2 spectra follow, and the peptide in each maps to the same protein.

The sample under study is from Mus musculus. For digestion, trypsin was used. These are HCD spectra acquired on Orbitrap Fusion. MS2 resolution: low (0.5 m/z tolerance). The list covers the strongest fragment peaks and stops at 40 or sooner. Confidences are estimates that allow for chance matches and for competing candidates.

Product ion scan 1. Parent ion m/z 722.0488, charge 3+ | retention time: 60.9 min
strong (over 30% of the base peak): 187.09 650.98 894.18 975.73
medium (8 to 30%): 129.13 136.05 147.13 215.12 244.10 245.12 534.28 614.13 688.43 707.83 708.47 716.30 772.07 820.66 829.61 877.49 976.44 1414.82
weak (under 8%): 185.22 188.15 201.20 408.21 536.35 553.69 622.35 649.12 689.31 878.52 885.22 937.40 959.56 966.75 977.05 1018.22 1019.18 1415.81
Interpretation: TLYEDKPPNTKDLDVFLR
Assignment confidence: high, 99%
Labelled peaks: Imm-Y at 136.05; a2 at 187.09; b2 at 215.12; y4 at 534.28; b5 at 622.35; y5 at 649.12; y16^3+ at 650.98; y17^3+ at 688.43; y12^2+ at 707.83; p-18^3+ at 716.30; y13^2+ at 772.07; y14-18^2+ at 820.66; y14^2+ at 829.61; y7 at 877.49; y7 isotope at 878.52; y15^2+ at 894.18; y16^2+ at 975.73; y12 at 1414.82; y12 isotope at 1415.81

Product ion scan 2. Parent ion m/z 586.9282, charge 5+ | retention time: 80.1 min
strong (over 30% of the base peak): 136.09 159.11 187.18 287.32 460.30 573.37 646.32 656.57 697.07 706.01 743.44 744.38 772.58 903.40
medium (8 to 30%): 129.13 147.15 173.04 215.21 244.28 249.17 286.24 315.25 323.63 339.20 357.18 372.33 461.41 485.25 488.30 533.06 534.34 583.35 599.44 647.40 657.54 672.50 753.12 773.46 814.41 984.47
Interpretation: GDIIKEIYHQNVQNLTHLQVVEVLK
Assignment confidence: high, 99%
Labelled peaks: y1-18 at 129.13; Imm-Y at 136.09; y1 at 147.15; b2 at 173.04; b3 at 286.24; y4 at 488.30; y9^2+ at 533.06; b10^2+ at 599.44; b11^2+ or b6 at 656.57; y12^2+ at 697.07; b12^2+ at 706.01; y7 at 814.41

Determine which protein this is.
Membrane-associated guanylate kinase, WW and PDZ domain-containing protein 3 (Magi3, Q9EQJ9).

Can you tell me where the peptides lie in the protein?
GDIIKEIYHQNVQNLTHLQVVEVLK (619-643), TLYEDKPPNTKDLDVFLR (716-733).

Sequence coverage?
43 of 1476 residues, which is 3%.